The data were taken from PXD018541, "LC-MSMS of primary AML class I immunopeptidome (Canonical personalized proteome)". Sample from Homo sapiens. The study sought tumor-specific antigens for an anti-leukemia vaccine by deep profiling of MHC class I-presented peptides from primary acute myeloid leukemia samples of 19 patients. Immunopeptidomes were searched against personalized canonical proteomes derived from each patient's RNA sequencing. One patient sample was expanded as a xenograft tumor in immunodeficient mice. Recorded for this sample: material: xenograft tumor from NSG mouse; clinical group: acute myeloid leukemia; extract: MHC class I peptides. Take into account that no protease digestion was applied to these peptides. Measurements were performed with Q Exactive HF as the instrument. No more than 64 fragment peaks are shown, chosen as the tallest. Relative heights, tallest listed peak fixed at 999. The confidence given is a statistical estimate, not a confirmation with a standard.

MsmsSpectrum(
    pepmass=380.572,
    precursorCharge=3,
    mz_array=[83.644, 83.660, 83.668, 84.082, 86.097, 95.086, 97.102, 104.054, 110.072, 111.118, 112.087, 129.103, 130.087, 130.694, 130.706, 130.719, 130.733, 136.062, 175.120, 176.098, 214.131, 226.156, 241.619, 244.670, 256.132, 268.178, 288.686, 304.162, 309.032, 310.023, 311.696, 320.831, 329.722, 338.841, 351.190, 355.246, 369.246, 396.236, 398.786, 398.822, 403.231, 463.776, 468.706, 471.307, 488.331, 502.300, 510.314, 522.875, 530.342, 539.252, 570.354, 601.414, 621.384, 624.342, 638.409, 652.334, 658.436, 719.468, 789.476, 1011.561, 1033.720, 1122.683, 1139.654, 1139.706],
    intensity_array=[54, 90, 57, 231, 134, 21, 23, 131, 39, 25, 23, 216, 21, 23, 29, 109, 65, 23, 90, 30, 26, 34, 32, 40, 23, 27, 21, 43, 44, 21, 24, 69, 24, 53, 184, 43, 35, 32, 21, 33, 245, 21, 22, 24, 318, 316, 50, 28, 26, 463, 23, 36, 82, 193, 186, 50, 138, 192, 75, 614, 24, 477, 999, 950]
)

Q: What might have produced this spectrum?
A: KRQPKVVER (very strong)

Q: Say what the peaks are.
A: 84.082: imm(K-NH3) | 112.087: imm(R-NH3) | 175.120: y1 | 268.178: b2-NH3 | 304.162: y2 | 369.246: b6^2 | 396.236: b3-NH3 | 403.231: y3 | 502.300: y4 | 510.314: b4 | 570.354: p^2 | 621.384: b5-NH3 | 638.409: b5 | 719.468: b6-H2O | 1139.706: p

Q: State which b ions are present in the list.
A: b4, b5 and b6.

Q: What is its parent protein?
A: Rac GTPase-activating protein 1 (RACGAP1, Q9H0H5), residues 522 to 530.